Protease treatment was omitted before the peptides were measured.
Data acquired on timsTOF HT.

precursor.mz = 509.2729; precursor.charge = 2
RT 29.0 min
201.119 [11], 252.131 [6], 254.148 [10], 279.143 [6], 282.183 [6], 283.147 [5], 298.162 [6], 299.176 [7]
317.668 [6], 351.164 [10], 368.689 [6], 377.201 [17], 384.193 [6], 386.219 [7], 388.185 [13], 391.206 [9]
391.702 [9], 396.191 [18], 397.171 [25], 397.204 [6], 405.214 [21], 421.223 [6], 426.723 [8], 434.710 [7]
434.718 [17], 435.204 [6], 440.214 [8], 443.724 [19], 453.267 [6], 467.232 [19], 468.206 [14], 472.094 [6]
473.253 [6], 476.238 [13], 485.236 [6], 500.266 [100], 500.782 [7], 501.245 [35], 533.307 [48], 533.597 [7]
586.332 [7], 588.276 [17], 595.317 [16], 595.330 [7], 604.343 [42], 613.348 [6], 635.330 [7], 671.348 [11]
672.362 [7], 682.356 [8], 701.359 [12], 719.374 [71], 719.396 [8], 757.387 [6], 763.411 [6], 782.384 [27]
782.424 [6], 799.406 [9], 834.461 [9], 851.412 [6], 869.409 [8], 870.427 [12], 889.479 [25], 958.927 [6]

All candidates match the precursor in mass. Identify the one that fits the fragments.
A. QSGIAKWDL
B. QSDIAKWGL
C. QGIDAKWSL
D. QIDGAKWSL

Candidate C: QGIDAKWSL. Matches (b and y ions) = 2 for A, 2 for B, 9 for C and 7 for D.

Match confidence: confident
What each peak is:
298.162	b6-18(2+)
299.176	b3
386.219	AKW internal
391.206	b7-18(2+)
396.191	b4-18
397.171	b4-17
405.214	y3
434.718	b8-18(2+)
443.724	b8(2+)
468.206	b5-17
473.253	AKWS internal
485.236	b5
500.266	prec-18(2+)
501.245	DAKW internal
533.307	y4
586.332	y5-18
595.317	b6-18
604.343	y5
701.359	y6-18
719.374	y6
782.384	b7-17
799.406	b7
869.409	b8-17
889.479	y8